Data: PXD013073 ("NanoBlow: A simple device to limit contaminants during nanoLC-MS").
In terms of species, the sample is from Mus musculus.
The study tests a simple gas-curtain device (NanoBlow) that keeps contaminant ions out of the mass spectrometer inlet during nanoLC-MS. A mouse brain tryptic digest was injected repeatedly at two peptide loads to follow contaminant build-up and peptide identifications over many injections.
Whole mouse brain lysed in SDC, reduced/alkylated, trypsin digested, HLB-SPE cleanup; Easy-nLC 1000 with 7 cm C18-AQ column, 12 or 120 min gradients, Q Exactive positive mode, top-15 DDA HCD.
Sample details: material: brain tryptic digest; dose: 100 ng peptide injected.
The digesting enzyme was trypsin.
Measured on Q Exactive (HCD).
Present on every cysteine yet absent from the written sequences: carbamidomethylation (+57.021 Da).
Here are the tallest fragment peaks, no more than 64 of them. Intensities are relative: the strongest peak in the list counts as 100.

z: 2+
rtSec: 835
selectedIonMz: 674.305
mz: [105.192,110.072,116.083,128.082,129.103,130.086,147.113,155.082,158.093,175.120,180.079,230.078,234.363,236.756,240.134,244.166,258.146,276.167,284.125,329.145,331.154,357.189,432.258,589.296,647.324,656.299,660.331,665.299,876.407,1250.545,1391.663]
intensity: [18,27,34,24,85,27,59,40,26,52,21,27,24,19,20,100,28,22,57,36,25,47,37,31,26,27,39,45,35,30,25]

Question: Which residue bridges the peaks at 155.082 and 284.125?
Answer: The step is 129.043; glutamate (E) has residue mass 129.043 and matches it.

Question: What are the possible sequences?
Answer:
#1 PGETSSEAPSETR (0.99)

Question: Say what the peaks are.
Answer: {"155.082": "b2", "158.093": "y1-NH3", "175.120": "y1", "276.167": "y2", "284.125": "b3", "589.296": "y5", "660.331": "y6", "665.299": "parent-H2O++", "876.407": "y8", "1250.545": "y12"}

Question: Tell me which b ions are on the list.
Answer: b2 and b3.

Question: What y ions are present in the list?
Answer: y1, y2, y5, y6, y8 and y12.